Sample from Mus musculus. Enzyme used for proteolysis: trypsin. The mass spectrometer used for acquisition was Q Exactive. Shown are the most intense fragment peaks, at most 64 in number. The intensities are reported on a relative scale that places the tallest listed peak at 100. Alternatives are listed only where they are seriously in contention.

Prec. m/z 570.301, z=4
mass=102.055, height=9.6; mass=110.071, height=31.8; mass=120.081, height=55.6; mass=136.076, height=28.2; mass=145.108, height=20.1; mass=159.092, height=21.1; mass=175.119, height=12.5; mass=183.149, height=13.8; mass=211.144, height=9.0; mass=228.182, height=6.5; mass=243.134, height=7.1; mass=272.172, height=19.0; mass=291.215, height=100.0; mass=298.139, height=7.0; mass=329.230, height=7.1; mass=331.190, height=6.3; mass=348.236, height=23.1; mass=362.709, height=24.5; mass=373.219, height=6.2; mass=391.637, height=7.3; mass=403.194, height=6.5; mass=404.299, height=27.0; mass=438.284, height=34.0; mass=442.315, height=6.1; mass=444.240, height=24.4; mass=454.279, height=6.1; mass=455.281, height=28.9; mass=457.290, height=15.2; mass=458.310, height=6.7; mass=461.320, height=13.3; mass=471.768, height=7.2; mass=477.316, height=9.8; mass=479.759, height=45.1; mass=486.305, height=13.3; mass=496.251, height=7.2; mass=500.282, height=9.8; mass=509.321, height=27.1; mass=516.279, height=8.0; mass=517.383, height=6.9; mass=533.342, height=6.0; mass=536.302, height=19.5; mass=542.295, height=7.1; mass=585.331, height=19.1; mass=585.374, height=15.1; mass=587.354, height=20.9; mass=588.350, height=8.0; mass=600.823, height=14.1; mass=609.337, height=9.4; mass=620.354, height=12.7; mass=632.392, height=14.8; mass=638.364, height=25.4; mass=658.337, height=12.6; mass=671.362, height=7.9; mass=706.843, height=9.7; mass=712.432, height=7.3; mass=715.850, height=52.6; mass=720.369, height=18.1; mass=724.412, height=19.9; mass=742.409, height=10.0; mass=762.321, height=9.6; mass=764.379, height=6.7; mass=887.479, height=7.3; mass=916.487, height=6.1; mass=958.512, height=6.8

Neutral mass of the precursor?
Computed: 2277.175 Da. Method: (m/z − 1.00728) × 4.

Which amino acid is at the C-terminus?
Lysine, K.

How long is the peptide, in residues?
It contains 17 residues.

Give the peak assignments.
291.215,y1
438.284,y2
509.321,y3
638.364,y4
458.310,b3
587.354,b4
724.412,b5
362.709,b5++
887.479,b6
444.240,b6++
958.512,b7
479.759,b7++
536.302,b8++
600.823,b9++
658.337,b10++
715.850,b11++
764.379,b12++
620.354,y4-H2O
706.843,b11-H2O++
183.149,PL-CO internal
211.144,PL internal
243.134,LE internal
102.055,Imm-E
110.071,Imm-H
120.081,Imm-F
136.076,Imm-Y
145.108,intact tag

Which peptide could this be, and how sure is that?
[iTRAQ4plex]-TVLEHYALEDDPLEAFK[iTRAQ4plex] (confidence 99%)

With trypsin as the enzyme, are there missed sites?
None present.

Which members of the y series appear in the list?
y1, y2, y3 and y4.

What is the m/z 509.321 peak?
The m/z 509.321 peak is y3, meaning the last 3 residues (AFK), charge 1+.